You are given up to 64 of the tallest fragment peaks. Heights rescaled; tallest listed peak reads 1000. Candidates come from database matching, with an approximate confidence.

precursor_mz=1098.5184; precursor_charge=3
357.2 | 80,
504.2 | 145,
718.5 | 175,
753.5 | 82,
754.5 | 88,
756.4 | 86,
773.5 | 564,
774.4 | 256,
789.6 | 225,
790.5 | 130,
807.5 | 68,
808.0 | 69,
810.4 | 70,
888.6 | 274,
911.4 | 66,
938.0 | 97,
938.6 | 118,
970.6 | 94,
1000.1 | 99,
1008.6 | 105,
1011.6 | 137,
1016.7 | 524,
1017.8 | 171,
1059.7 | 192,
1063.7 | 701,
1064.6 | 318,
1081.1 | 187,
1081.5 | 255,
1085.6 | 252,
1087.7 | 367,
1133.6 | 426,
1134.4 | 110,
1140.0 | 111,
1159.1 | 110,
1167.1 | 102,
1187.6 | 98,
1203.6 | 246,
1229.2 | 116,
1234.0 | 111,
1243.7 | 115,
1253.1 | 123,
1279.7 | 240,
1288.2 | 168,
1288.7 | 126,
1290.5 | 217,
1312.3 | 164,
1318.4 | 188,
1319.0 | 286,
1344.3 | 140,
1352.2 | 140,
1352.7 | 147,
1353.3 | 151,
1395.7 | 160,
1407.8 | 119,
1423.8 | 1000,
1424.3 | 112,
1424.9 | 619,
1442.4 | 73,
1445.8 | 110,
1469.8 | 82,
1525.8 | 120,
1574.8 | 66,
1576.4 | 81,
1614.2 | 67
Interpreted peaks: no assignments
Leading candidate: no peptide assigned
Neutral mass: 3292.533 Da

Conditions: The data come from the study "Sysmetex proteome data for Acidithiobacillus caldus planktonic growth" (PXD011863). The sample derives from Acidithiobacillus caldus. Sample details: material: planktonic cells. Cleaved with trypsin. The data come from LTQ Orbitrap Elite. MS2 resolution: low (0.5 m/z tolerance).